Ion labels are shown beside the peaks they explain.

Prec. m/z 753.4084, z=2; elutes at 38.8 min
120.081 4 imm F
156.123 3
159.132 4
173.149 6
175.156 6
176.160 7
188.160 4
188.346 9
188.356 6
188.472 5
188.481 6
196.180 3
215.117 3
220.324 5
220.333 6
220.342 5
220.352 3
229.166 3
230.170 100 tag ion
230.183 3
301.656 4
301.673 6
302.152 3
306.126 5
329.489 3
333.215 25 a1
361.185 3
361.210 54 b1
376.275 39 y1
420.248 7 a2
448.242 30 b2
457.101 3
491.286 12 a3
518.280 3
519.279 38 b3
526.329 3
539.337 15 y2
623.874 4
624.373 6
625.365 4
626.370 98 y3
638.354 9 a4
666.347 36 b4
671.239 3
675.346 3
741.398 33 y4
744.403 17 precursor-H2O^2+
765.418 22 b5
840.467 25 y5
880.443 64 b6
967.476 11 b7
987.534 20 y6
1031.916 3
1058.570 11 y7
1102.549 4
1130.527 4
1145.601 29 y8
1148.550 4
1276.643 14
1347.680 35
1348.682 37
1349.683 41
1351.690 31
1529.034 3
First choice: (+229.16)-MSAFVDSYK(+229.16)
How sure: very strong
Mass error: +1.4 ppm; Explained intensity: 69%; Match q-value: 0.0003; Order not fixed by the main ion series: none

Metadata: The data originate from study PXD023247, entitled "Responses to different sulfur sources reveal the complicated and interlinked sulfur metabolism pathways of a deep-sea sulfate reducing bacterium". Taxonomy: Oceanidesulfovibrio marinus. Sample conditions: run type: fraction series; strain: CS1; material: cells. The peptides come from proteins digested with trypsin. Acquired on Q Exactive Plus with HCD.